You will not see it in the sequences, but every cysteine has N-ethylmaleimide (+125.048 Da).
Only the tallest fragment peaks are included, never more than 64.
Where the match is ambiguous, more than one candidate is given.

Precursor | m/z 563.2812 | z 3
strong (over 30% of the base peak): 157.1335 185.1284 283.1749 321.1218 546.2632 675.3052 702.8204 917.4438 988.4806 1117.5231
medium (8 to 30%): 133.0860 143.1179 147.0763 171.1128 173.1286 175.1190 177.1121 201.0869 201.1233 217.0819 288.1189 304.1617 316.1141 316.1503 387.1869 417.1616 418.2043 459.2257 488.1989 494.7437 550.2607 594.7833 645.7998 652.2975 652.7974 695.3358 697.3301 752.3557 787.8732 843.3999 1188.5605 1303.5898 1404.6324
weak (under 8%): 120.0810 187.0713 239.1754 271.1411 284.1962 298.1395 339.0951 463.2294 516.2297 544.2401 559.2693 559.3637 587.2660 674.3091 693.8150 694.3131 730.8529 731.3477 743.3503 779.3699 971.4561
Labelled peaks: {"175.1190": "y1 +R", "304.1617": "y2 +E", "418.2043": "y3 +N", "546.2632": "y4 +Q", "675.3052": "y5 +E", "917.4438": "y6 +K[GG]", "459.2257": "y6 2+", "988.4806": "y7 +A", "494.7437": "y7 2+", "1117.5231": "y8 +E", "559.2693": "y8 2+", "1188.5605": "y9 +A", "594.7833": "y9 2+", "1303.5898": "y10 +D", "652.2975": "y10 2+", "1404.6324": "y11 +T", "702.8204": "y11 2+", "752.3557": "y12 2+ +V", "787.8732": "y13 2+ +A", "185.1284": "b2 +IA", "284.1962": "b3 +V", "971.4561": "y7-NH3", "550.2607": "y8-H2O 2+", "693.8150": "y11-H2O 2+", "694.3131": "y11-NH3 2+", "743.3503": "y12-H2O 2+", "157.1335": "a2", "143.1179": "internal-AV-CO", "171.1128": "internal-AV", "173.1286": "internal-VT-CO", "187.0713": "internal-DA", "201.0869": "internal-AE", "201.1233": "internal-VT", "217.0819": "internal-TD", "288.1189": "internal-TDA", "298.1395": "internal-VTD-H2O", "316.1141": "internal-DAE", "316.1503": "internal-VTD", "387.1869": "internal-AVTD", "417.1616": "internal-TDAE", "652.7974": "y10 2+ isotope"}
Peptide candidates:
1. IAVTDAEAK[GG]EQNER	0.99
PTMs: a diglycine remnant of ubiquitin on K9; Elemental formula: C68H114N22O28; Matched intensity: 77%; Backbone bonds with an ion: 13 of 13; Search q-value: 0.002; Organism: Caenorhabditis elegans; Precursor neutral mass: 1686.822 Da

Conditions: Species: Caenorhabditis elegans. Worms lysed in urea, trypsin digested, diGly (K-ε-GG) antibody enrichment of Ub-peptides, C18 StageTip cleanup, label-free LC-MS/MS on Q Exactive Plus. Experimental condition: material: whole worms; genotype: wild type; time: day 5 of adulthood; extract: diGly (K-ε-GG) peptide enrichment; treatment: rpn-6 RNAi. Digestion was done with trypsin. Fragmentation by HCD.